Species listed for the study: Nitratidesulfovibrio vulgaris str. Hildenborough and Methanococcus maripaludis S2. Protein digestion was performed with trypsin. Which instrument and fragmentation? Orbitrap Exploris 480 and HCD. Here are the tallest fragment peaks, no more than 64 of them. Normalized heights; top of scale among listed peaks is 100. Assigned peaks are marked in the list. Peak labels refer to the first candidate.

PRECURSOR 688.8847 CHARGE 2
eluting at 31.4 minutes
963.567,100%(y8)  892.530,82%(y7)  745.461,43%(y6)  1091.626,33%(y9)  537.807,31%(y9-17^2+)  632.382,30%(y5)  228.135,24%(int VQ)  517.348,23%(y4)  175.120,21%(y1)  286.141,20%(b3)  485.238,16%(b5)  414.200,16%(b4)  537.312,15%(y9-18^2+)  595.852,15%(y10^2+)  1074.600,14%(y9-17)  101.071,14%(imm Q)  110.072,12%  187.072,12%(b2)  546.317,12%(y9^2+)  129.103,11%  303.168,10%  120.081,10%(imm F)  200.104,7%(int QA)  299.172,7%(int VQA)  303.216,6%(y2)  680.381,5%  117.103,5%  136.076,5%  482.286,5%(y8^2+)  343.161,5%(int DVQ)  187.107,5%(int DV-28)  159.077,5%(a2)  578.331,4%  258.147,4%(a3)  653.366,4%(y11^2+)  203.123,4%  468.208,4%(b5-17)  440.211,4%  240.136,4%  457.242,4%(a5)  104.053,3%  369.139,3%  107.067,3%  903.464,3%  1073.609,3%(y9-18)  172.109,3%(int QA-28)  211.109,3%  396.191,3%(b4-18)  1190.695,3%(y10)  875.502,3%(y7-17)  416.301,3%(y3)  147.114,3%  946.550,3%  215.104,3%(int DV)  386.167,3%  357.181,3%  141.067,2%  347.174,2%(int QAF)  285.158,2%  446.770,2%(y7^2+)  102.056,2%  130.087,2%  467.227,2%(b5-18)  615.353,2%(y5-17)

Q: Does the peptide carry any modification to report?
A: No, none to report.

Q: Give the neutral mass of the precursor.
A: From (m/z − 1.00728) × 2 we get 1375.755 Da.

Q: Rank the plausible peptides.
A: ADVQAFLDTIKR, 0.99

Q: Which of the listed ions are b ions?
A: b2, b3, b4 and b5.